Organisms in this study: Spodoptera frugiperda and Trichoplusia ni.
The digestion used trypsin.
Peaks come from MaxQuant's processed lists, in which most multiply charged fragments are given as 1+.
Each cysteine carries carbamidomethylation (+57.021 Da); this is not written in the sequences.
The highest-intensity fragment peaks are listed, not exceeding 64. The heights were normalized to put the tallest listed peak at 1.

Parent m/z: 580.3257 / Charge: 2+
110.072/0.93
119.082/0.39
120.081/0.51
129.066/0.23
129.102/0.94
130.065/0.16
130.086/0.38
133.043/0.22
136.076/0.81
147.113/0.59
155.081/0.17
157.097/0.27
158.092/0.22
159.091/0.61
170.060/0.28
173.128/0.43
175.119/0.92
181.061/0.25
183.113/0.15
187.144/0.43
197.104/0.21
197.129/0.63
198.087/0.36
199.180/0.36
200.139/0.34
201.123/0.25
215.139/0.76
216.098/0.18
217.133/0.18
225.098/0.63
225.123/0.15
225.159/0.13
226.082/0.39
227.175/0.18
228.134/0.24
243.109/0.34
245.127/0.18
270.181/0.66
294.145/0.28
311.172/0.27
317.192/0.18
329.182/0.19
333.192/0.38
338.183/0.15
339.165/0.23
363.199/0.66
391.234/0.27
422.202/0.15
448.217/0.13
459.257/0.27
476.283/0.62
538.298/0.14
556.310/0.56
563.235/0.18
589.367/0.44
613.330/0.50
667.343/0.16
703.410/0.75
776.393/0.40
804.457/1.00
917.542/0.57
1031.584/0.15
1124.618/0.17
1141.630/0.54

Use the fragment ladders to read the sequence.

The precursor at m/z 580.3257 with charge 2+ has a neutral mass of 1158.637 Da.

y ions read from the C-terminal end; the starting point is water plus a proton (19.018):
y1 175.119: +156.101 = R
y3 363.199: +188.080 = possibly G + M, or S + T (order not shown)
y4 476.283: +113.084 = L/I
y5 589.367: +113.084 = L/I
y6 703.410: +114.043 = N
y7 804.457: +101.047 = T
y8 917.542: +113.085 = L/I
y9 1031.584: +114.042 = N
The last y ion falls 128.06 short of MH+, which corresponds to Q

The steps fix QNLTNLL[gap 188.080]R, where a mass stands for residues that they leave open. Each L may be isoleucine.

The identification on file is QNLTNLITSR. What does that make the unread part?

TS weighs 188.080, for the gap of 188.080.
Its calculated mass is 1158.636 Da, and the precursor gives 1158.637.

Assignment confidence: 0.99
Peak assignments:
158.092 → y1-17
175.119 → y1
225.098 → b2-18
226.082 → b2-17
243.109 → b2
245.127 → y2-17
311.172 → internal NLT-18
329.182 → internal NLT
338.183 → b3-18
339.165 → b3-17
363.199 → y3
459.257 → y4-17
476.283 → y4
589.367 → y5
667.343 → b6-17
703.410 → y6
804.457 → y7
917.542 → y8
1031.584 → y9